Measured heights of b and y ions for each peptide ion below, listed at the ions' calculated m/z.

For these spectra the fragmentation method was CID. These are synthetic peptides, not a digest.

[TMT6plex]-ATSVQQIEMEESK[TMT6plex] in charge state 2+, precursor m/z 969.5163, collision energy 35
301.207	15	b1+
376.276	31	y1+
402.255	18	b2+
463.308	41	y2+
489.287	42	b3+
547.784	4	y7++
588.355	47	b4+
592.350	78	y3+
675.842	5	y9++
716.414	63	b5+
721.393	48	y4+
844.473	91	b6+
852.433	100	y5+
957.557	45	b7+
981.476	46	y6+
1086.599	66	b8+
1094.560	57	y7+
1217.640	23	b9+
1222.619	31	y8+
1346.682	47	b10+
1350.677	61	y9+
1449.746	17	y10+
1475.725	30	b11+
1536.778	16	y11+
1562.757	4	b12+
1637.825	23	y12+

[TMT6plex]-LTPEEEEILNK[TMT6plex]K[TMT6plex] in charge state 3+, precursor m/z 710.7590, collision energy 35
343.254	29	b1+
367.270	4	y2++
376.276	20	y1+
424.292	9	y3++
444.302	37	b2+
480.834	25	y4++
537.376	29	y5++
601.897	21	y6++
666.419	27	y7++
670.397	18	b4+
730.940	18	y8++
733.534	14	y2+
795.461	6	y9++
799.440	19	b5+
843.988	100	y10++
847.577	36	y3+
878.001	15	b11++
894.511	53	y11++
928.482	18	b6+
960.661	26	y4+
1057.525	33	b7+
1073.745	6	y5+
1170.609	11	b8+
1202.787	3	y6+
1283.693	6	b9+
1331.830	2	y7+
1397.736	3	b10+
1460.872	1	y8+

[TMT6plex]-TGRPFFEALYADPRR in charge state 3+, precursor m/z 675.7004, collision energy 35
214.640	1	y3++
272.154	3	y4++
428.273	13	y3+
532.790	2	b7++
568.309	2	b8++
624.851	2	b9++
706.382	3	b10++
741.901	3	b11++
777.400	2	y6+
799.414	100	b12++
925.991	12	b14++
935.530	2	b6+
1597.821	1	b12+

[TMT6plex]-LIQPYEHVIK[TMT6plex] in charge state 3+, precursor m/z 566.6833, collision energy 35
343.254	2	b1+
363.247	16	y4++
376.276	24	y1+
427.768	2	y5++
456.338	5	b2+
489.360	100	y2+
509.300	19	y6++
555.811	51	b7++
584.397	28	b3+
588.428	35	y3+
605.345	58	b8++
661.887	9	b9++
678.398	2	y9++
725.487	13	y4+
844.513	10	b5+
854.530	4	y5+
973.556	31	b6+

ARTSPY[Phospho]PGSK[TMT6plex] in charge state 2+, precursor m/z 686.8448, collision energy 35
228.146	6	b2+
329.193	5	b3+
376.276	9	y1+
416.225	84	b4+
430.709	4	y5++
463.308	4	y2+
479.236	4	y6++
513.278	3	b5+
520.329	1	y3+
522.752	2	y7++
573.276	2	y8++
617.382	26	y4+
651.326	12	y9++
756.308	7	b6+
860.412	15	y5+
910.382	2	b8+
957.464	100	y6+
997.414	2	b9+
1044.496	8	y7+
1145.544	4	y8+

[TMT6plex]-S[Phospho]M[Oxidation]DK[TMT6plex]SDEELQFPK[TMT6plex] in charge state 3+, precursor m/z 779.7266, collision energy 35
237.168	2	y2++
376.276	66	y1+
397.169	5	b1+
473.328	98	y2+
508.748	8	b4++
544.204	13	b2+
552.264	2	b5++
560.316	30	y7++
609.778	34	b6++
617.829	6	y8++
620.397	48	y3+
659.231	30	b3+
661.346	5	y9++
674.299	25	b7++
738.820	30	b8++
748.456	94	y4+
795.362	31	b9++
839.974	58	y10++
859.391	100	b10++
861.540	22	y5+
897.488	6	y11++
932.926	44	b11++
971.006	9	y12++
981.452	5	b12++
990.582	13	y6+
1016.489	10	b4+
1103.521	3	b5+
1119.625	33	y7+
1218.548	5	b6+
1234.652	3	y8+
1321.684	6	y9+
1347.590	2	b7+

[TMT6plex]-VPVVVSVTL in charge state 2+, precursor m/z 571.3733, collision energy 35
233.150	44	y2+
419.250	22	y4+
518.318	11	y5+
525.360	11	b3+
624.428	11	b4+
723.497	33	b5+
810.529	11	b6+
909.597	100	b7+

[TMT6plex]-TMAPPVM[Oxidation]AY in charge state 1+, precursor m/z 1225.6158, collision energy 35
462.258	11	b2+
533.295	43	b3+
596.275	2	y5+
630.348	8	b4+
693.328	100	y6+
764.365	13	y7+
826.469	26	b6+
895.405	2	y8+
973.505	27	b7+
1044.542	33	b8+